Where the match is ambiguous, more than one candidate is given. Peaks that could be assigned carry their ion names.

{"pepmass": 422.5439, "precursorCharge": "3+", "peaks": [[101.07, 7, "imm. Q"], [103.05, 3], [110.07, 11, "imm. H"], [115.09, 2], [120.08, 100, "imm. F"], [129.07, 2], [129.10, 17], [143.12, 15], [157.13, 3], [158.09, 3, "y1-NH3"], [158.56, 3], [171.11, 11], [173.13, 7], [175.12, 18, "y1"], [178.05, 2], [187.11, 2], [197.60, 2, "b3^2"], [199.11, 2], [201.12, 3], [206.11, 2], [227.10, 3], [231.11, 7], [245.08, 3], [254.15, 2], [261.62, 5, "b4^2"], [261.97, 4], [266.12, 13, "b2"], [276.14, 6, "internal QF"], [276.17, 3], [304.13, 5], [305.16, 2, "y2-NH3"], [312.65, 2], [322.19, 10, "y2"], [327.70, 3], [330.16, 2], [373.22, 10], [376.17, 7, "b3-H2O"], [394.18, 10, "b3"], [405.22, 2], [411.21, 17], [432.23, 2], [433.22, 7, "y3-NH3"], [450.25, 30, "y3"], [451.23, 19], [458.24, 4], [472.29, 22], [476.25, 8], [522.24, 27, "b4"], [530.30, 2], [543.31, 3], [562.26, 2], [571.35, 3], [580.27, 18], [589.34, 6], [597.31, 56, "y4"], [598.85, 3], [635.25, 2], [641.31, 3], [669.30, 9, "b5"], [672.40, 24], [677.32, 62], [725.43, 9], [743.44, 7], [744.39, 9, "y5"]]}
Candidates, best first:
  HQQQFFQFR, probability 0.99
Mods: none | Precursor mass error: -0.2 ppm | Share of listed intensity explained: 50% | Bond coverage: 7 of 8 | Source protein: Beta-galactosidase (lacZ, Q8X685) | Taxon: Escherichia coli | Residues the ladder does not order: H1-Q2

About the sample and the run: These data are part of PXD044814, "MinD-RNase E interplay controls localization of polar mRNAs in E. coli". Sampled organism(s): Escherichia coli. The sample: strain: chi1488 (minicell-producing); material: minicells (cell poles); extract: anti-GFP pull-down of MS2-GFP-bound RNA, on-bead tryptic digest. Digestion enzyme: trypsin. Instrument | Q Exactive Plus. Processing: isotope clusters collapsed and converted to charge 1; other peaks left as measured.